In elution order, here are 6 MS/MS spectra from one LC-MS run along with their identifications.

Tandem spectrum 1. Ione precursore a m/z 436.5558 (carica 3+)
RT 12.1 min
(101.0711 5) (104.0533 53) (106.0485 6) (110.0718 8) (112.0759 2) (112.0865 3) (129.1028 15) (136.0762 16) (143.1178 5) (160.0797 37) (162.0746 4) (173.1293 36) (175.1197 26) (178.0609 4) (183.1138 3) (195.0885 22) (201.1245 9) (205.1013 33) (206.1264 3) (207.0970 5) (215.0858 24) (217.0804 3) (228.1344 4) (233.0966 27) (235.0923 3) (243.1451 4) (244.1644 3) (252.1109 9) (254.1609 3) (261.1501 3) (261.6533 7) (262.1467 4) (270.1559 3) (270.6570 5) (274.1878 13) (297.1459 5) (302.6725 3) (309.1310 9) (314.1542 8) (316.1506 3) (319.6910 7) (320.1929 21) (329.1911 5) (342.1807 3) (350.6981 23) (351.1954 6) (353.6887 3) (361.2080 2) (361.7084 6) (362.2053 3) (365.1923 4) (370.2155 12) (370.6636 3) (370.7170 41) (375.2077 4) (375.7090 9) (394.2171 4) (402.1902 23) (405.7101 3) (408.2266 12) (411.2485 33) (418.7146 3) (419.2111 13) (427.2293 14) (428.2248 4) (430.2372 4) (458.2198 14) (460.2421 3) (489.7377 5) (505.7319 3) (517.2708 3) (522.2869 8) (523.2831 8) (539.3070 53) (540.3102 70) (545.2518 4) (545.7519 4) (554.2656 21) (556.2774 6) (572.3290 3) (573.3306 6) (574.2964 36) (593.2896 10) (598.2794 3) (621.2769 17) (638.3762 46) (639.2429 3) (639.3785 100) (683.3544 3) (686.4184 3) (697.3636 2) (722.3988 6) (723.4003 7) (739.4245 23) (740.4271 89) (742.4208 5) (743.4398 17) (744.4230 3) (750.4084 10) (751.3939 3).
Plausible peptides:
1) RPGM[Oxidation]YIGSTGPR	highly likely
Peaks accounted for: Imm-M at 104.0533; y6 at 574.2964; y1 at 175.1197; b5 at 621.2769; Imm-Y at 136.0762; b4 at 458.2198; y6-H2O at 556.2774; y3 at 329.1911; b4-CH4SO at 394.2171; y4 at 430.2372; y5 at 517.2708; Imm-R-NH3 at 112.0865; b2 at 254.1609

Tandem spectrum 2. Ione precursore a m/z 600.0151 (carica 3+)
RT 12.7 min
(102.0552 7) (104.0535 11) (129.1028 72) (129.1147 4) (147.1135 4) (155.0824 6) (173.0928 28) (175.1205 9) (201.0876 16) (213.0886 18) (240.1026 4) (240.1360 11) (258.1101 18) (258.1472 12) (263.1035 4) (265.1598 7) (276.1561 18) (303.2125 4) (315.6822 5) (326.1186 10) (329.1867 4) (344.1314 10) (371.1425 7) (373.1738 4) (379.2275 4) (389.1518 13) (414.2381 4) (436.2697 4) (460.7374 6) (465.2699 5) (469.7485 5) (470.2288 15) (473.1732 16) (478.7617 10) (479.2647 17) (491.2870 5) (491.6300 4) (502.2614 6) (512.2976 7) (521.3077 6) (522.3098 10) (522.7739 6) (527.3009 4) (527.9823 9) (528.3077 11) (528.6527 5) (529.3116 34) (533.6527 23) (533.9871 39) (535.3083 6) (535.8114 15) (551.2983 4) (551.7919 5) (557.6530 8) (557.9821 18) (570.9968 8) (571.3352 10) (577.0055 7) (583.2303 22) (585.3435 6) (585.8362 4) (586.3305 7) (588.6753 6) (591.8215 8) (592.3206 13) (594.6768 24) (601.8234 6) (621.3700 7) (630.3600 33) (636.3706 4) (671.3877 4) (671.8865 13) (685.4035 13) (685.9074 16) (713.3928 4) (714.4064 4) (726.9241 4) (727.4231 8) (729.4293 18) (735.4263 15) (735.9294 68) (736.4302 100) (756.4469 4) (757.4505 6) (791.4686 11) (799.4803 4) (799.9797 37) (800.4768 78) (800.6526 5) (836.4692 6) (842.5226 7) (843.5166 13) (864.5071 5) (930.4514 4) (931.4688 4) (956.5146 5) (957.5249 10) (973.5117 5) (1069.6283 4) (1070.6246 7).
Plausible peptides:
1) AEKTQRLEIVTPERK	almost certain
Peaks accounted for: y1-H2O at 129.1028; y4 at 529.3116; y5 at 630.3600; a2 at 173.0928; y6 at 729.4293; b2 at 201.0876; y12^2 at 735.4263; b8^2 at 478.7617; y4^2 at 265.1598; Imm-E at 102.0552; y7 at 842.5226; b9^2 at 535.3083; b8 at 956.5146; b8-H2O^2 at 469.7485; y5^2 at 315.6822; Imm-R at 129.1147; y1 at 147.1135; y12-NH3^2 at 726.9241; y13^2 at 799.4803; y2 at 303.2125; b7^2 at 414.2381; b3 at 329.1867

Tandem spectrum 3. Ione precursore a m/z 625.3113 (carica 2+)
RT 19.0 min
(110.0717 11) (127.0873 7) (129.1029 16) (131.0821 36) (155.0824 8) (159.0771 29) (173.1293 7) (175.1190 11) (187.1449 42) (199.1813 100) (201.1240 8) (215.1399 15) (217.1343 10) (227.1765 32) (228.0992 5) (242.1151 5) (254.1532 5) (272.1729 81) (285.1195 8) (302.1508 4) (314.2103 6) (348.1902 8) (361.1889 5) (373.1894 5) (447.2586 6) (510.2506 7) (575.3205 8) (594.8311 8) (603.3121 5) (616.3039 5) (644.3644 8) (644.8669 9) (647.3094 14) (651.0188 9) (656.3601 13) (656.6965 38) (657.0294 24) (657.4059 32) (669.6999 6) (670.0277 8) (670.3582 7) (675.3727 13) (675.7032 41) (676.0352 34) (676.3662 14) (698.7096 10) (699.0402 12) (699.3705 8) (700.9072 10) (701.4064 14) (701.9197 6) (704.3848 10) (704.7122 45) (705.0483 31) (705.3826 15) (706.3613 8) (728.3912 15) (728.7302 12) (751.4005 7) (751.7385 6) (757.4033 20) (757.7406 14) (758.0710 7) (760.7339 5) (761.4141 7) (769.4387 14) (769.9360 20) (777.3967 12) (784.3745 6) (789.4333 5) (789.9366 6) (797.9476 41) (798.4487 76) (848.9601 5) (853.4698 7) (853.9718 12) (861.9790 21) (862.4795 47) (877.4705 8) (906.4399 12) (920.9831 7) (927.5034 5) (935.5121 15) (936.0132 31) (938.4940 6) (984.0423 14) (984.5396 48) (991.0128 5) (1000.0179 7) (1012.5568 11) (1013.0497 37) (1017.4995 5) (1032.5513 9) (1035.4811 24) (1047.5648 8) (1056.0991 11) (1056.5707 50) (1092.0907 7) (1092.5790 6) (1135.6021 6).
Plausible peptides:
1) TLEEAMQVSNK	highly likely
Peaks accounted for: a2 at 187.1449; y9 at 1035.4811; y1-H2O at 129.1029; b2 at 215.1399; y8 at 906.4399; y7 at 777.3967; y5 at 575.3205; y6 at 706.3613; y3 at 348.1902; y4 at 447.2586; parent-H2O^2 at 616.3039

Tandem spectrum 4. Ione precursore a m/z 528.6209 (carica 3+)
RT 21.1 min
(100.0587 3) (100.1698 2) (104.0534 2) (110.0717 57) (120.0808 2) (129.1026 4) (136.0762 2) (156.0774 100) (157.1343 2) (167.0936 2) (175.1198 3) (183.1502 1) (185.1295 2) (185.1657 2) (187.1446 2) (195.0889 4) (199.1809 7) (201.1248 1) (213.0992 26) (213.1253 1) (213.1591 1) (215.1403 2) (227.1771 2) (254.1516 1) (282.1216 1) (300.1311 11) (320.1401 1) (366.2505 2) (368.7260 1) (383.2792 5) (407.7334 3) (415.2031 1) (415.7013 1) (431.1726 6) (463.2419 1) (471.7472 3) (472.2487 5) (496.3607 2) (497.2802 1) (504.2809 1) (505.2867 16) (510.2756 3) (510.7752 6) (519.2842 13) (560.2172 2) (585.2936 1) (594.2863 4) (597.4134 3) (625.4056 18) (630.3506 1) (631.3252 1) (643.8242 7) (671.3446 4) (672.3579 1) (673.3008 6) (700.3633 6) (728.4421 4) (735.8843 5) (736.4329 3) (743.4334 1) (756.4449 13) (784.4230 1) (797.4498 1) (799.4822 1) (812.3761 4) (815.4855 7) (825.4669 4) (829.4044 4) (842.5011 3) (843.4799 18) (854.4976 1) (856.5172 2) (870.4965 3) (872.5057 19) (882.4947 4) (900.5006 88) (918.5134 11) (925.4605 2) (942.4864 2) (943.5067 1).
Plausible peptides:
1) IAIVEDEPGITRDR	highly likely
Peaks accounted for: y11^2 at 643.8242; y12^2 at 700.3633; y8^2 at 472.2487; y13^2 at 735.8843; y10^2 at 594.2863; y1 at 175.1198; y7^2 at 407.7334; b2 at 185.1295; a2 at 157.1343; y8-H2O^2 at 463.2419; y8 at 943.5067

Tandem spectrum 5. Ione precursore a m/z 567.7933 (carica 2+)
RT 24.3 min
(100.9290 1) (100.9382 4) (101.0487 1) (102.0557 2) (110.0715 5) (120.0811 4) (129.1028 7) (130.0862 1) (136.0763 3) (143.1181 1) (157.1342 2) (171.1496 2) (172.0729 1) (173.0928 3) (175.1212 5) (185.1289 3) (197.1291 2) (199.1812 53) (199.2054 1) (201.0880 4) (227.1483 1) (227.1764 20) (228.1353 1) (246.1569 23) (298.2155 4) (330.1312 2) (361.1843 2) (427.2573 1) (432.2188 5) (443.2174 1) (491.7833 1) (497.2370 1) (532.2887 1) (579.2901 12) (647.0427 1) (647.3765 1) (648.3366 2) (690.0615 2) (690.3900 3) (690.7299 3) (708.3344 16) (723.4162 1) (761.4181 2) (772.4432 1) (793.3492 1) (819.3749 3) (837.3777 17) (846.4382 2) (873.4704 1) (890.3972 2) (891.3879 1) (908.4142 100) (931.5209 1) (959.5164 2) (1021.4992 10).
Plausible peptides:
1) IIAEEFADAR	almost certain
Peaks accounted for: y8 at 908.4142; a2 at 199.1812; y2 at 246.1569; b2 at 227.1764; y7 at 837.3777; y6 at 708.3344; y5 at 579.2901; y9 at 1021.4992; y1 at 175.1212; y4 at 432.2188; internal AE at 201.0880; Imm-F at 120.0811; b3 at 298.2155; internal IA at 185.1289; internal AE-CO at 173.0928; internal AEE at 330.1312; y3 at 361.1843; internal IA-CO at 157.1342; y8-H2O at 890.3972; Imm-E at 102.0557; b4 at 427.2573; y8-NH3 at 891.3879; internal IAEE at 443.2174

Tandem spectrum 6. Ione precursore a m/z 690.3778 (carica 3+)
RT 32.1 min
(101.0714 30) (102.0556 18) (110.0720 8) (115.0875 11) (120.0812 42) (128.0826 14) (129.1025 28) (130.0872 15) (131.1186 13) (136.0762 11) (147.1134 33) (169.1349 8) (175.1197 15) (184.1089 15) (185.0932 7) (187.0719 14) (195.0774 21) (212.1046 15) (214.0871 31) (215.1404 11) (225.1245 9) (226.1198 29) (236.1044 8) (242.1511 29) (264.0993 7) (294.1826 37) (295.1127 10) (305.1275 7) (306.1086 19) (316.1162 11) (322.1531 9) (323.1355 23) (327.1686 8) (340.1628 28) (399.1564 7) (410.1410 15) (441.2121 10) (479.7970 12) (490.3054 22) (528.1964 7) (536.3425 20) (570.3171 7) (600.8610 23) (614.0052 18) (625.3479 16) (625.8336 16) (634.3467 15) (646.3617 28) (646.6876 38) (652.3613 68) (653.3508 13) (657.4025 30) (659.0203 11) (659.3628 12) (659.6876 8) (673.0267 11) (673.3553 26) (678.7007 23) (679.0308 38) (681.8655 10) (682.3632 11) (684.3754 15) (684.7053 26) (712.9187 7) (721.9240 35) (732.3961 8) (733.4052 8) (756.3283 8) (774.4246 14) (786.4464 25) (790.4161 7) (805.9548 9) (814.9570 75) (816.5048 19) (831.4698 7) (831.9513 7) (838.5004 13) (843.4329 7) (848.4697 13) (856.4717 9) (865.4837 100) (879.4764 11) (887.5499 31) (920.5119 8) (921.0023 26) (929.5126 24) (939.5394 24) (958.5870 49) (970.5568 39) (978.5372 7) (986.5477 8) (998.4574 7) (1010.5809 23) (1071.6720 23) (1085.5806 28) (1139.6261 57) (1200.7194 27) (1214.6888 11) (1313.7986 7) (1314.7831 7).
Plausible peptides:
1) NPQTGEEIEIAAARVPVFK	almost certain
Peaks accounted for: y16^2 at 865.4837; y15^2 at 814.9570; y18^3 at 652.3613; y9 at 958.5870; Imm-F at 120.0812; y2 at 294.1826; y13^2 at 721.9240; y1 at 147.1134; y8 at 887.5499; Imm-Q at 101.0714; y12^2 at 657.4025; internal PQ at 226.1198; y1-H2O at 129.1025; b3 at 340.1628; y11 at 1200.7194; parent-NH3^3 at 684.7053; y17-NH3^2 at 921.0023; y14^2 at 786.4464; y17^2 at 929.5126; y11^2 at 600.8610; y10 at 1071.6720; b3-NH3 at 323.1355; y4 at 490.3054; b2-NH3 at 195.0774; y10^2 at 536.3425; y7 at 816.5048; Imm-E at 102.0556; parent-H2O^3 at 684.3754; b2 at 212.1046; y1-NH3 at 130.0872; a2 at 184.1089; internal GE at 187.0719; y9^2 at 479.7970; internal GEE at 316.1162; b4 at 441.2121; y16-H2O^2 at 856.4717; b3-H2O at 322.1531; y15-H2O^2 at 805.9548; y17-H2O^2 at 920.5119; internal PQT at 327.1686; y12 at 1313.7986; b15^2 at 790.4161; b9 at 998.4574; y13-H2O^2 at 712.9187

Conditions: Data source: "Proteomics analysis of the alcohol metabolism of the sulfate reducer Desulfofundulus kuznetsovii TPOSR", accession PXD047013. The material is from Desulfofundulus sp. TPOSR. Sample details: strain: TPOSR (DSM 110707); genome: GCF_011393055.1; material: cells; treatment: lactate (20 mM) as electron donor; time: mid-exponential phase. Proteins were cut into peptides with trypsin. Measured on Orbitrap Exploris 480 (HCD).